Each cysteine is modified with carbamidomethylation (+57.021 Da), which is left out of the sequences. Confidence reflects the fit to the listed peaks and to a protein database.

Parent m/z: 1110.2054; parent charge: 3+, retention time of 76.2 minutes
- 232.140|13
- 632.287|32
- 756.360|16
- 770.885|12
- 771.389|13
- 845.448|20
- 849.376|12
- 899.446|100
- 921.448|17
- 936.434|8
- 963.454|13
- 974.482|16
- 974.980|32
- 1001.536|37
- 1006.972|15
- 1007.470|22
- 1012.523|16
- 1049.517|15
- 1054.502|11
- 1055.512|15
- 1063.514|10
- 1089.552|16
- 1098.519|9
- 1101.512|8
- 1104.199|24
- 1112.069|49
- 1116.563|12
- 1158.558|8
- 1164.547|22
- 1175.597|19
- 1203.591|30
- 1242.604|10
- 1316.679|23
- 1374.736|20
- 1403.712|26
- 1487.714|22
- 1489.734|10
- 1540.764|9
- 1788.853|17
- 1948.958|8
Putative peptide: RDALNGEGPTFTIDVSDHSLSDGVGSLNLEGR
Confidence in the match: probable, 90%
Competing matches: nothing close
Mass error: -0.7 ppm
Explained intensity: 52%
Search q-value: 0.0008
Protein: Adhesin domain-containing protein (Esi_0024_0144, D8LJ91)
Organism: Ectocarpus siliculosus
Fragment ions: {"y10": 1001.536, "y12": 1203.591, "y14": 1403.712, "parent-H2O+++": 1104.199, "y13": 1316.679, "b19++ M+1": 1007.470, "b22++": 1164.547, "b14": 1487.714, "y8": 845.448, "y18++": 921.448, "b17": 1788.853, "b7": 756.360, "b19++": 1006.972, "y7-NH3": 771.389, "b18++": 963.454, "y2": 232.140, "y11": 1116.563, "y15++": 770.885, "b20-H2O++": 1054.502, "b20++": 1063.514, "b24++": 1242.604, "b21-NH3++": 1098.519, "y15": 1540.764, "b11": 1158.558}

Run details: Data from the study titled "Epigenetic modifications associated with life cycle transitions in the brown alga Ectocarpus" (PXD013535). Origin (species): Ectocarpus siliculosus. Sample details: strain: Ec32; material: histones from isolated nuclei; extract: acid-extracted histones, SDS-PAGE gel band, protease digest. Enzyme: trypsin. Acquired on Q Exactive HF-X with HCD.